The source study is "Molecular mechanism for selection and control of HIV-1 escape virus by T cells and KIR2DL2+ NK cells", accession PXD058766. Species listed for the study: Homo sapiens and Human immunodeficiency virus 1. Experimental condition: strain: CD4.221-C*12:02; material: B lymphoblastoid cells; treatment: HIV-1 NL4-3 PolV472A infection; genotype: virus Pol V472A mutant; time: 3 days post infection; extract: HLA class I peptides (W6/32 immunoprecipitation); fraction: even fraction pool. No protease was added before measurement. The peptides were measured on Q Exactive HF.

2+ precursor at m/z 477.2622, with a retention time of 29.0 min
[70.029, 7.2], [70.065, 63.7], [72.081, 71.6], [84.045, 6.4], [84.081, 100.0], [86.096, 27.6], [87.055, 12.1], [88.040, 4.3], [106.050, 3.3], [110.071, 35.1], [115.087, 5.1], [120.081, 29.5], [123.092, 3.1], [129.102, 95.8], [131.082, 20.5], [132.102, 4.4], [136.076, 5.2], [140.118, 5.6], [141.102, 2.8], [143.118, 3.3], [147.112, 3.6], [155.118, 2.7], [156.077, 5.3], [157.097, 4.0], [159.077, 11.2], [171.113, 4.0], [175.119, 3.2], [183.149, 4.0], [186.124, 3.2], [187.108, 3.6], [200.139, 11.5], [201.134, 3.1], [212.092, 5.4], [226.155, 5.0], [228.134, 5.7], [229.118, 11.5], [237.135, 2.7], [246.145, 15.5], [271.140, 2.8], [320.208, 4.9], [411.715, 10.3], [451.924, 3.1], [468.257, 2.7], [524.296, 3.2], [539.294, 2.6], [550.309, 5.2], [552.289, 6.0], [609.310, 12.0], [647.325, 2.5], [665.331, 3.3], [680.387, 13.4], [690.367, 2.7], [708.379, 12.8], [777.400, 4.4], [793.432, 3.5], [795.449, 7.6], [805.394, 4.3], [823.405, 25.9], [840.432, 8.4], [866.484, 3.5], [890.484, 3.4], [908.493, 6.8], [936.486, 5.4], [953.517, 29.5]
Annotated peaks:
72.081,V immonium
84.045,Q-NH3 immonium
84.081,K-NH3 immonium
86.096,L/I immonium
87.055,N immonium
110.071,H immonium
131.082,a2
132.102,y1
159.077,b2
228.134,y2-H2O
229.118,y2-NH3
246.145,y2
271.140,int. GVN
411.715,b8^2
468.257,precursor-H2O^2
524.296,a5
539.294,y5
552.289,b5
609.310,b6
680.387,a7
690.367,b7-H2O
708.379,b7
795.449,y7
805.394,b8-NH3
866.484,y8
953.517,precursor
Proposed peptide: SAKQHGVNL, high
Modifications: none
Chemical formula: C40H68N14O13
Calculated monoisotopic mass: 952.5090 Da
Bond coverage: 7 of 8
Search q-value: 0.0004